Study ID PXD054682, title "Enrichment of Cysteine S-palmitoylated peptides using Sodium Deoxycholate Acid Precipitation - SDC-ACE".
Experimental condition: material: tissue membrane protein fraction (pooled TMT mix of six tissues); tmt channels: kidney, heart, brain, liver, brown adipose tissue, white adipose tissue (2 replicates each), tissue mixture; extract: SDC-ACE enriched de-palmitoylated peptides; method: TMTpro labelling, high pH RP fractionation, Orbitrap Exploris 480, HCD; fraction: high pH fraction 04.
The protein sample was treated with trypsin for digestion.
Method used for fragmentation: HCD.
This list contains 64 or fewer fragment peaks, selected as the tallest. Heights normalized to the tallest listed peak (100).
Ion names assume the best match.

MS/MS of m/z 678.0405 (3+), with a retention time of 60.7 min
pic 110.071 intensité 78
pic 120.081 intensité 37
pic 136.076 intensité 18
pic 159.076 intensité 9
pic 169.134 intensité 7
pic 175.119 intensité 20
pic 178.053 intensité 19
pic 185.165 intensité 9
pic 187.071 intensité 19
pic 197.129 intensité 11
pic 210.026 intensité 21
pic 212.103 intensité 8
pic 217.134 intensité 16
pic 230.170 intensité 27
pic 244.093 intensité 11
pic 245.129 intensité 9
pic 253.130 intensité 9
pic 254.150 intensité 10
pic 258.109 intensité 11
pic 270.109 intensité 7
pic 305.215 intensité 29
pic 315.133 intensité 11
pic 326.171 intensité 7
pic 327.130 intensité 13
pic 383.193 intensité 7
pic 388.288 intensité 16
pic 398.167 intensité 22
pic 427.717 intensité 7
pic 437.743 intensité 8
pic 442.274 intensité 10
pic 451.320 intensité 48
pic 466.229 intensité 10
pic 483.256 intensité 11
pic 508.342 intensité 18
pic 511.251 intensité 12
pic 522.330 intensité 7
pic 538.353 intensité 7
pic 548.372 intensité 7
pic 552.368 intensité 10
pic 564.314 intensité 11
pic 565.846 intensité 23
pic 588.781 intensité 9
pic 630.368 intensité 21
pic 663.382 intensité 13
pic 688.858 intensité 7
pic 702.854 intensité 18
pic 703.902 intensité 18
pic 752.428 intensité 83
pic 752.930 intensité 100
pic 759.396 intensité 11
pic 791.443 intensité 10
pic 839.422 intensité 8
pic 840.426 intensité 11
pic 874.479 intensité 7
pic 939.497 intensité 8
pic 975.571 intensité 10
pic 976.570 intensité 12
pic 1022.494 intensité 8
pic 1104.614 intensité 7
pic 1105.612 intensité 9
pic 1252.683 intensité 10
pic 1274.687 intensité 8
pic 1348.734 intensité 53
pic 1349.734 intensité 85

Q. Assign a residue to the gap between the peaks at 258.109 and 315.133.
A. They sit 57.024 apart, and that matches glycine (G) (residue mass 57.021).

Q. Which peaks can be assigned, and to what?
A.
ion	m/z
y1 +K(+304.21)	451.32
y3(2+) +C(+57.02)K(+304.21)	522.33
y4(2+) +S	565.85
y5(2+) +E	630.37
y6(2+) +F	703.90
y7(2+) +P	752.43
b3 +AGE	258.11
b4 +G	315.13
b5-H2O	398.17
b6-H2O	511.25
int(GEG)	244.09
immonium F	120.08
cleaved tag	305.22
y7(2+) isotope	752.93

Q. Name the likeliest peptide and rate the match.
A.
#1 AGEGTLPFESC(+57.02)K(+304.21)K(+304.21): 0.99

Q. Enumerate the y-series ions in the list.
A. y1, y3, y4, y5, y6 and y7.

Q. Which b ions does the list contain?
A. b3 and b4.

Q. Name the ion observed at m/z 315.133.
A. Peak at m/z 315.133, assigned b4: the first 4 residues (AGEG), charge 1+.

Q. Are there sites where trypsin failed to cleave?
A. Missed cleavage count: 1; located after K12.